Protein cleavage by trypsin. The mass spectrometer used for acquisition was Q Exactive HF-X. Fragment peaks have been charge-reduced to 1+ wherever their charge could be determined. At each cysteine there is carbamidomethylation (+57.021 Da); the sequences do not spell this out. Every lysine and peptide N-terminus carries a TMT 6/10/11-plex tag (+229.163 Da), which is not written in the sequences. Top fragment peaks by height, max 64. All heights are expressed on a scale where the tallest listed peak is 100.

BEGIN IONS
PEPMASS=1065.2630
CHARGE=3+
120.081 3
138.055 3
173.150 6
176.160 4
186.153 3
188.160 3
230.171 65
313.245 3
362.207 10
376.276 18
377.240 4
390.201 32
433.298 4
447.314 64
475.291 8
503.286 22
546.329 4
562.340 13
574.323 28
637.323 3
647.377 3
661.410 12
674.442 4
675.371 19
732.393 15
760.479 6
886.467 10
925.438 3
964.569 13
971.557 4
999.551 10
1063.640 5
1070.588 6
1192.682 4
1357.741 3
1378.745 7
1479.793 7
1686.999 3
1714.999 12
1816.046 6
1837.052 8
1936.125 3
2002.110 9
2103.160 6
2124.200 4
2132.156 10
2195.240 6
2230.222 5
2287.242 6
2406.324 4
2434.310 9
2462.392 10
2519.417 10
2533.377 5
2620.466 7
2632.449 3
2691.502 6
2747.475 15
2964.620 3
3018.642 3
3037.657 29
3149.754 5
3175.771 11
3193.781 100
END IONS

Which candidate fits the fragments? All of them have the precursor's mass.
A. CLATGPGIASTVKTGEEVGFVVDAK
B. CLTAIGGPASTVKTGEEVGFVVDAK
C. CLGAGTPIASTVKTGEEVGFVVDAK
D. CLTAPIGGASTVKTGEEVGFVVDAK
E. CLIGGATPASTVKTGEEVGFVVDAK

The answer is A, CLATGPGIASTVKTGEEVGFVVDAK. Match counts for b and y ions: 36 for A, 32 for B, 30 for C, 31 for D and 29 for E.

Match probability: 99%
Peak annotations: prec at 3193.781, intact tag at 230.171, y2 at 447.314, b1 at 390.201, b3 at 574.323, b2 at 503.286, b4 at 675.371, y1 at 376.276, b5 at 732.393, b23 at 2747.475, y3 at 562.340, y7 at 964.569, b13 at 1714.999, y4 at 661.410, y21 at 2519.417, a1 at 362.207, b7 at 886.467, b8 at 999.551, y20 at 2462.392, b16 at 2002.110, b20 at 2434.310, y13 at 1837.052, a2 at 475.291, y12 at 1479.793, y22 at 2620.466, y11 at 1378.745, b19 at 2287.242, y17 at 2195.240, y5 at 760.479, y23 at 2691.502, b9 at 1070.588, b14 at 1816.046, y8 at 1063.640, b18 at 2230.222, b21 at 2533.377, y9 at 1192.682, a8 at 971.557, a3 at 546.329, a20 at 2406.324, y16 at 2124.200, a13 at 1686.999, b12 at 1357.741, y14 at 1936.125, a4 at 647.377, immonium F at 120.081, b22 at 2632.449